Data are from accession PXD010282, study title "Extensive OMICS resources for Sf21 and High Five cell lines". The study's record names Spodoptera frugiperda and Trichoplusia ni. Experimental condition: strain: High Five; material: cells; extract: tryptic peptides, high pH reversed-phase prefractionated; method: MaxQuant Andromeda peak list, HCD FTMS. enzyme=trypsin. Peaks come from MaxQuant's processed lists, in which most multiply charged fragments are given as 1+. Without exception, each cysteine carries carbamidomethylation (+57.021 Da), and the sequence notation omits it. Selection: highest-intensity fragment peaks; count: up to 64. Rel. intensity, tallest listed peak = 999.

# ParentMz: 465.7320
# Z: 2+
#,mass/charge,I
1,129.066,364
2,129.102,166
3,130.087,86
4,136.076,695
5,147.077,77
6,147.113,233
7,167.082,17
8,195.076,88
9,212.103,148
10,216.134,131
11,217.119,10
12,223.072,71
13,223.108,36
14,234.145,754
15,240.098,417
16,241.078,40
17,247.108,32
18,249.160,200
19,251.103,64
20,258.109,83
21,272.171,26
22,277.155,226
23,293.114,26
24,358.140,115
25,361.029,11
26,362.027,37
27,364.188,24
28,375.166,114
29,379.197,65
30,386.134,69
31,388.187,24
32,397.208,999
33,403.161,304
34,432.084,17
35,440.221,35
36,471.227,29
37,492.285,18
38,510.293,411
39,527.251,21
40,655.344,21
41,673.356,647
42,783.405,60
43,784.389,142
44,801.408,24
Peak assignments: y_1 +K at 147.113; y_2 +S at 234.145; y_3 +Y at 397.208; y_4 +L at 510.293; y_5 +Y at 673.356; y_6 +Q at 801.408; b_2 +EQ at 258.109; y_1-H2O at 129.102; y_1-NH3 at 130.087; y_2-H2O at 216.134; y_2-NH3 at 217.119; y_3-H2O at 379.197; y_4-H2O at 492.285; y_5-H2O at 655.344; y_6-H2O at 783.405; y_6-NH3 at 784.389; b_2-H2O at 240.098; b_3-H2O at 403.161; int(YS-CO) at 223.108; int(YL-CO) at 249.160; int(YS) at 251.103; int(YL) at 277.155; int(LYS) at 364.188; int(YLY) at 440.221; int(YLYS) at 527.251; immonium Y at 136.076
Best hit: EQYLYSK, 0.99
Modified residues: none; Calculated monoisotopic mass: 929.4494 Da; Mass error: -0.0 ppm; Intensity explained: 82%; Bonds covered: 6 of 6; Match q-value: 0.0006; Neutral mass: 929.449 Da; Order taken from the database: none